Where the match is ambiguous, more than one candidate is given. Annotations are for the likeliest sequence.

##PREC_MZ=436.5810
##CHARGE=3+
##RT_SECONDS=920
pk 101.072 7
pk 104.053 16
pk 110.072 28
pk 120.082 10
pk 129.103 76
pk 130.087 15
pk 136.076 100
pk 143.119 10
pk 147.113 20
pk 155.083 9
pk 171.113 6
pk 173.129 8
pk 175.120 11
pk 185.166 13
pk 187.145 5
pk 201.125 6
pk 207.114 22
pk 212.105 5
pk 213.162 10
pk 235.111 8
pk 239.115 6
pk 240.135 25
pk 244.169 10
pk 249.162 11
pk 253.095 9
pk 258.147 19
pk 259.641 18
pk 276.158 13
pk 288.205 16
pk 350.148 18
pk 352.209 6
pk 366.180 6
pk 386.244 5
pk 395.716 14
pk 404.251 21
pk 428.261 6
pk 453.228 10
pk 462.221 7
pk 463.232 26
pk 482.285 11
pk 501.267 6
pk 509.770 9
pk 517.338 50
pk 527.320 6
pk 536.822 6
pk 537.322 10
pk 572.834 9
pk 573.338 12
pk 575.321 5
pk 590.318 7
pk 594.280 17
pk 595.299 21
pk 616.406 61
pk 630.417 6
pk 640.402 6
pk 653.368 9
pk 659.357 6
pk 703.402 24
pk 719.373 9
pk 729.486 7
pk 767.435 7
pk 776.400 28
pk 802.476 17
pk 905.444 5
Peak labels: y1 +K (147.113), y2 +E (276.158), y4 +AD (462.221), y5 +K (590.318), y6 +L (703.402), y6++ (352.209), y7 +V (802.476), y10++ +SAI (537.322), y11++ +A (572.834), b2 +YA (235.111), y1-H2O (129.103), y1-NH3 (130.087), y2-H2O (258.147), a2 (207.114), Y immonium (136.076), y11++ isotope (573.338)
Putative peptide: YASAIVLKADEK (confidence 99%)
PTMs: none
Monoisotopic mass: 1306.7133 Da
Mass error: +6.0 ppm
Intensity explained: 37%
Backbone bonds with an ion: 8 of 11
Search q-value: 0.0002
Source protein: CO dehydrogenase/acetyl-CoA synthase delta subunit, TIM barrel (DEACI_1303, A0A8S0VXF1)
Position in protein: 284-295
Probably mixed in: GSIVIGTVK, charge 2, m/z 437.28; its peaks: y4 (404.251), y5 (517.338), b6 (527.320), y6 (616.406)

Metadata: The sample material stems from Acididesulfobacillus acetoxydans. Sample conditions: strain: DSM 29876; material: cells; medium: anoxic basal medium with glycerol and yeast extract; time: mid-exponential phase; treatment: nitrate as electron acceptor (20 mM nitrate). The enzyme used for digestion was trypsin. Fragmentation by HCD; spectra measured on Orbitrap Exploris 480.